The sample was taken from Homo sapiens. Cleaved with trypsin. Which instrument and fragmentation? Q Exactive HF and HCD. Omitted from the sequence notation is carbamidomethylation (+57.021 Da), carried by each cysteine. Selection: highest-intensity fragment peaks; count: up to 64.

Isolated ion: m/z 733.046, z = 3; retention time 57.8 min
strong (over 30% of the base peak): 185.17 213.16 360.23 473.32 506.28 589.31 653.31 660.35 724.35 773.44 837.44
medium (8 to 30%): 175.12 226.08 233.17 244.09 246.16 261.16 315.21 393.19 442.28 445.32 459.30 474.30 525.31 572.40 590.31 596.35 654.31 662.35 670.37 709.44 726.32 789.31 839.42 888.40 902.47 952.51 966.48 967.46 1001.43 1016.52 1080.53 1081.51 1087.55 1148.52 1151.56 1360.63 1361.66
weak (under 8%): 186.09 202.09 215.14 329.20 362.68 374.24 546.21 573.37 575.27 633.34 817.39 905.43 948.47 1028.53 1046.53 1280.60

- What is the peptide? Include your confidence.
  VIFLVNSGSEANELAM[+15.9949]LM[+15.9949]AR
Estimated confidence: high, 99%
Other contenders: nothing close

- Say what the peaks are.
  175.12 y1, 185.17 a2, 186.09 int. AN, 213.16 b2, 226.08 int. NE-18, 233.17 int. IF-28, 244.09 int. NE, 246.16 y2, 261.16 int. IF, 329.20 y3-64, 360.23 b3, 362.68 y6^2, 374.24 int. IFL, 393.19 y3, 442.28 y4-64, 445.32 a4, 473.32 b4, 506.28 y4, 589.31 y5-64, 653.31 y5, 660.35 y6-64, 724.35 y6, 773.44 y7-64, 837.44 y7, 902.47 y8-64, 948.47 y8-18, 966.48 y8, 1016.52 y9-64, 1028.53 b10-18, 1080.53 y9, 1151.56 y10, 1280.60 y11

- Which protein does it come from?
  Alanine--glyoxylate aminotransferase 2, mitochondrial (AGXT2, Q9BYV1), residues 163 to 182.